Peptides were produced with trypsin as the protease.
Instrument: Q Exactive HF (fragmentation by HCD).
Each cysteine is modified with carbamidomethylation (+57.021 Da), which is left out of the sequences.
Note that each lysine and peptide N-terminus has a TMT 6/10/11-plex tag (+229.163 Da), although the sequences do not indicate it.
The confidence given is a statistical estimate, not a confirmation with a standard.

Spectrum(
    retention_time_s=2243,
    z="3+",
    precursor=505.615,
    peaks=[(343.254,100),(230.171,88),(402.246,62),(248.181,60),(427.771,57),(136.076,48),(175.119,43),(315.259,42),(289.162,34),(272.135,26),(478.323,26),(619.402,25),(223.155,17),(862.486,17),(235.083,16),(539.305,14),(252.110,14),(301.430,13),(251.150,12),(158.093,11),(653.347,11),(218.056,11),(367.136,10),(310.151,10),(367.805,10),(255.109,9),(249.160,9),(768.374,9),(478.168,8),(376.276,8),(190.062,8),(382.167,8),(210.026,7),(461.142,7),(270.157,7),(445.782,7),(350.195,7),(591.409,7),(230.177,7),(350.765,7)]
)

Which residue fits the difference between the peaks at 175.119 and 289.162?
Gap 114.043: asparagine (N), residue mass 114.043.

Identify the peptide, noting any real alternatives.
LYLQDNHINR
Conf.: almost certain

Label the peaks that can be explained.
175.119 -> y1 | 289.162 -> y2 | 402.246 -> y3 | 539.305 -> y4 | 270.157 -> y4^2 | 653.347 -> y5 | 768.374 -> y6 | 343.254 -> b1 | 619.402 -> b3 | 862.486 -> b5 | 158.093 -> y1-NH3 | 272.135 -> y2-NH3 | 315.259 -> a1 | 478.323 -> a2 | 591.409 -> a3 | 223.155 -> HI-CO internal | 251.150 -> HI internal | 252.110 -> NH internal | 367.136 -> DNH internal | 136.076 -> immonium Y | 230.171 -> tag ion

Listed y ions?
y1, y2, y3, y4, y5 and y6.

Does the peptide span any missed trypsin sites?
No.

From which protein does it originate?
Leucine-rich repeat transmembrane protein FLRT3 (Flrt3, Q8BGT1), residues 252 to 261.